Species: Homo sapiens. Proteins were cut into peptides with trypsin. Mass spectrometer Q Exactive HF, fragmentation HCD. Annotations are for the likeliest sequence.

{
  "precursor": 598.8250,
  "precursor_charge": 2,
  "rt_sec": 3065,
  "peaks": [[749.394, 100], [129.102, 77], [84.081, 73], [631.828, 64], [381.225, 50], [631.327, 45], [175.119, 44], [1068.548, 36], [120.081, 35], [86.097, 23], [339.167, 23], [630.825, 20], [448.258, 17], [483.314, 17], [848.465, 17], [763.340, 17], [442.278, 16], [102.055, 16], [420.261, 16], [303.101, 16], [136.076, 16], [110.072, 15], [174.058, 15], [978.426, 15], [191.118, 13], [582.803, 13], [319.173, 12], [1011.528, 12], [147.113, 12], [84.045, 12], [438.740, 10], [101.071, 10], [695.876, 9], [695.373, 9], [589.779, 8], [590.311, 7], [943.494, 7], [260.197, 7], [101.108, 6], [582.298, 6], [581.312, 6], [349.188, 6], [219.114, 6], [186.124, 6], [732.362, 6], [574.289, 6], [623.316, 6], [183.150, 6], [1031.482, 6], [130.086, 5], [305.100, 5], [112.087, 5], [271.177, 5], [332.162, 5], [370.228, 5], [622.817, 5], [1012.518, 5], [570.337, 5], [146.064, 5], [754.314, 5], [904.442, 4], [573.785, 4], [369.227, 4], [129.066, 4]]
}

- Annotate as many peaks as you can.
  175.12,y1
749.39,y6
848.47,y7
1011.53,y8
1068.55,y9
186.12,b2
349.19,b3
448.26,b4
271.18,y2-17
732.36,y6-17
332.16,b3-17
101.11,a1
420.26,a4
590.31,p-17^2
84.08,imm K-17
86.10,imm L/I
112.09,imm R-17
136.08,imm Y

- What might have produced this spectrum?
  KGYVPSNYIR - confident

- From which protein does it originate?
  Dynamin-binding protein (DNMBP, Q6XZF7), residues 1563 to 1572.